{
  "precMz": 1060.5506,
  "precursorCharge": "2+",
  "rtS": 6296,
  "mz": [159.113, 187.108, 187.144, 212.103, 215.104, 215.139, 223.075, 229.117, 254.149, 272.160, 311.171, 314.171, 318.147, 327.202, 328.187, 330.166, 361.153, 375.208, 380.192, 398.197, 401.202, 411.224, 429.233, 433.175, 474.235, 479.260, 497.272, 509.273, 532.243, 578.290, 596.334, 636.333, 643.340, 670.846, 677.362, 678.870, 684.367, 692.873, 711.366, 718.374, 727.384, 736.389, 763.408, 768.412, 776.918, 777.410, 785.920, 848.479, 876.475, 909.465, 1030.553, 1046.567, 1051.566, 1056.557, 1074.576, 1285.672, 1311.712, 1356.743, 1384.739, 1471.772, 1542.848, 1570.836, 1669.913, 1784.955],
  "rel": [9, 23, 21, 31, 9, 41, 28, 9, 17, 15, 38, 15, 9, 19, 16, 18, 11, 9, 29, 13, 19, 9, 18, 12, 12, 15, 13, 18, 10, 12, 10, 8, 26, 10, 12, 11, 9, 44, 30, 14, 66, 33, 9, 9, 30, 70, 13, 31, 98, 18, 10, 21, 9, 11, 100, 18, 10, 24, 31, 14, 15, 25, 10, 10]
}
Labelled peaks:
159.113	int(VS-CO)
187.108	int(VS)
187.144	a2
212.103	int(PN)
215.104	int(VD)
215.139	b2
223.075	y2
229.117	int(DL)
254.149	b3-H2O
272.160	b3
311.171	int(PNV)
314.171	int(VVD)
318.147	y3-H2O
328.187	int(VDL)
330.166	int(DLT)
361.153	int(TGMA)
401.202	int(SVVD)
429.233	int(VDLT)
433.175	y4-H2O
474.235	b5
497.272	int(PNVSV)
509.273	int(PTPNV)
532.243	y5-H2O
643.340	b12++
684.367	b13-NH3++
692.873	b13++
727.384	b14-H2O++
736.389	b14++
776.918	b15-H2O++
777.410	b7
785.920	b15++
848.479	a8
876.475	b8
1056.557	b10-H2O
1074.576	b10
1285.672	b12
1356.743	a13
1384.739	b13
1471.772	b14
1542.848	a15
1570.836	b15
1669.913	b16
Interpretation: LTGMAFRVPTPNVSVVDLTC (prob. 0.99)
Elemental formula: C93H154N24O28S2
Monoisotopic mass: 2119.0806 Da
Explained intensity: 78%
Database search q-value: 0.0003
Order not fixed by the main ion series: L1-T2, M4-A5, F6-R7, P9-T10, P11-N12, D17-L18, T19-C20

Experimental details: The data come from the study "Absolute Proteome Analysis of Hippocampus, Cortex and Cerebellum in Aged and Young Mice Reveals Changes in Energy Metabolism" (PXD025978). Species: Mus musculus. Recorded for this sample: strain: C57BL/10J; extract: SDS lysate, MED FASP LysC and trypsin digest. Enzyme: trypsin. Fragmentation was carried out by HCD, with Q Exactive HF as the instrument.